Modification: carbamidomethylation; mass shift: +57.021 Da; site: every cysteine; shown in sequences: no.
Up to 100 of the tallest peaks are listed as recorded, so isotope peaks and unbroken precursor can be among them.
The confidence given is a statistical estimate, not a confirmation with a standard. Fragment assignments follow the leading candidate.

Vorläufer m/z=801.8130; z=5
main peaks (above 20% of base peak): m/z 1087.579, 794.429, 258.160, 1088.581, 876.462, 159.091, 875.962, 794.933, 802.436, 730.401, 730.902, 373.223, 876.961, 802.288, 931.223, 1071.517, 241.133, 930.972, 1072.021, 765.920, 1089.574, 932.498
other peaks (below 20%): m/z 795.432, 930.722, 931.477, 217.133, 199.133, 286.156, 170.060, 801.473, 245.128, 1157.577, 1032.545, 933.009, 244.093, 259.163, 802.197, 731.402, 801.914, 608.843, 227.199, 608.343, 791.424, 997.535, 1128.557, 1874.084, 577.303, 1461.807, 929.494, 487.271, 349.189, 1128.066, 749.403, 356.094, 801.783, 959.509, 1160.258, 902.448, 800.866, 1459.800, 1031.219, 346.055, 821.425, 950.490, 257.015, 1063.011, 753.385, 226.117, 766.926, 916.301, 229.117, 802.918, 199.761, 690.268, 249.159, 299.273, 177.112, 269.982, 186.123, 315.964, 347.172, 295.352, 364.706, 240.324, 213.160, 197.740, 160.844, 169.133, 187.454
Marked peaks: 159.091 -> imm. W, 186.123 -> int GK, 213.160 -> int LV, 217.133 -> int PF-CO, 226.117 -> int GAP, 229.117 -> int LD, 244.093 -> int DQ, 245.128 -> int PF, 258.160 -> a2, 259.163 -> a2 isotope, 286.156 -> b2, 347.172 -> int SKM, 349.189 -> y3, 373.223 -> int PFK, 487.271 -> y13^3, 577.303 -> y5, 608.343 -> y11^2, 608.843 -> y11^2 isotope, 730.401 -> y13^2, 730.902 -> y13^2 isotope, 731.402 -> y13^2 2nd isotope, 765.920 -> y14^2, 791.424 -> y7, 794.429 -> y15^2, 794.933 -> y15^2 isotope, 795.432 -> y15^2 2nd isotope, 875.962 -> y16^2, 876.462 -> y16^2 isotope, 876.961 -> y16^2 2nd isotope, 932.498 -> y17^2, 1032.545 -> y19^2, 1063.011 -> b19-NH3^2, 1071.517 -> b19^2, 1072.021 -> b19^2 isotope, 1087.579 -> y10, 1088.581 -> y10 isotope, 1128.066 -> b20^2, 1459.800 -> y13
Candidate peptides:
1) WVDQYGAGKLVSKMQSYAELYGAPFKPAQTLLDMAK 90%
Modifications: none | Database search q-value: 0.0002 | Protein match: Trifunctional enzyme subunit alpha, mitochondrial (Mtpalpha, Q9V397) | Residues: 733-768 | Species: Drosophila melanogaster | Measured neutral mass: 4004.029 Da

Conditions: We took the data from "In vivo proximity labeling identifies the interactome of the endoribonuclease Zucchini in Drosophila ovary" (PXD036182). Source species: Drosophila melanogaster. Protease for the digest: trypsin. Instrument = Orbitrap Eclipse; fragmentation = HCD.